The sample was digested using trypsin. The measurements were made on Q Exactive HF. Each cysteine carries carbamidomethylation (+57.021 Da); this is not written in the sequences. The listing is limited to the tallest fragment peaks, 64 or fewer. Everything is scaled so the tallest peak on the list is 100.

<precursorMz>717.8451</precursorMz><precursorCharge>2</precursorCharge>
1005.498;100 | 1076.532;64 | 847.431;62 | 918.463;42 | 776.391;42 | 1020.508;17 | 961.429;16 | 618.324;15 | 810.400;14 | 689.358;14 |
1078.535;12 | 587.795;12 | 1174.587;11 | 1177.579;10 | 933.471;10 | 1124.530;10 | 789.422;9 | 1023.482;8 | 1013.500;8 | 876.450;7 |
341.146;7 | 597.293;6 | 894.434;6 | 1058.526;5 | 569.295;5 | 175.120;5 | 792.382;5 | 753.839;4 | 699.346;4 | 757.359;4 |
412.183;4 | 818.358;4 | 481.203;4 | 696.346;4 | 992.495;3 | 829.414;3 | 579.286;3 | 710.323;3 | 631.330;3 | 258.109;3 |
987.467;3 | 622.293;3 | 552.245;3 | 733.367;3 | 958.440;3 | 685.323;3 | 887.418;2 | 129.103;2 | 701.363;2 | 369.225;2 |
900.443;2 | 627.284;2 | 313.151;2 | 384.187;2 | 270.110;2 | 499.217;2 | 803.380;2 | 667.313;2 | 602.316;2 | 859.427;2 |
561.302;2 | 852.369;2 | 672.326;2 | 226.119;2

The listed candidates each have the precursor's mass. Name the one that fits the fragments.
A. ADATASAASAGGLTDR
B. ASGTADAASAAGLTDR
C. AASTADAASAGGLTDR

Candidate A. Matched b and y fragment ions: 11 for A, 2 for B and 7 for C.

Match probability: 99%
Identified fragments: y1 175.120; b3 258.109; b4-H2O 341.146; b5-H2O 412.183; b6-H2O 499.217; y5 561.302; y6 618.324; y7-NH3 672.326; y7 689.358; y8 776.391; y9-H2O 829.414; y9 847.431; y10-H2O 900.443; y10 918.463; y11 1005.498; y12-H2O 1058.526; y12 1076.532; y13 1177.579